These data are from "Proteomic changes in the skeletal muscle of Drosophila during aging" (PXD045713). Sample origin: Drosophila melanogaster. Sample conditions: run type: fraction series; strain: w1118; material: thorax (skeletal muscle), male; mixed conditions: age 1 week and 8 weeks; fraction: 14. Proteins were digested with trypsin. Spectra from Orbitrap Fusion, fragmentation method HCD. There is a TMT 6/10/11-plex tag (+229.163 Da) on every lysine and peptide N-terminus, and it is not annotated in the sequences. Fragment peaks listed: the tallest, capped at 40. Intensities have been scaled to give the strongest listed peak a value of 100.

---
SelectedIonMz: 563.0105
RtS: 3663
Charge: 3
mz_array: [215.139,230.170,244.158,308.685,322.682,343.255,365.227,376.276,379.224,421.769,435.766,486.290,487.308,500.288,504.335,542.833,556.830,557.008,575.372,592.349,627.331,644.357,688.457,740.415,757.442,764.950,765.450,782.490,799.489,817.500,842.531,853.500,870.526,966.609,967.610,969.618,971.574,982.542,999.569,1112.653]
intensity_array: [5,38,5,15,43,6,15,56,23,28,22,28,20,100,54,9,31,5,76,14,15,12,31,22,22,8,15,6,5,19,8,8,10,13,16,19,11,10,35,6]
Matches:
- REELIELAQK (0.99)
Formula: C69[13C]8H133N17[15N]2O22
Error: +0.9 ppm
Cleavages seen: 7 of 9
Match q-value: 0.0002
Source protein: Short-chain dehydrogenase/reductase 3 (Ldsdh1, Q8SWZ9)
Protein's organism: Drosophila melanogaster
Explained peaks: 230.17 (whole tag), 244.16 (y2-17^2), 322.68 (b3^2), 376.28 (y1), 379.22 (b4^2), 435.77 (b5^2), 487.31 (y2-17), 500.29 (b6^2), 504.34 (y2), 556.83 (b7^2), 557.01 (parent-18^3), 575.37 (y3), 592.35 (b8^2), 627.33 (b3-17), 644.36 (b3), 688.46 (y4), 740.42 (b4-17), 757.44 (b4), 799.49 (y5-18), 817.50 (y5), 842.53 (a5), 853.50 (b5-17), 870.53 (b5), 971.57 (a6), 982.54 (b6-17), 999.57 (b6), 1112.65 (b7)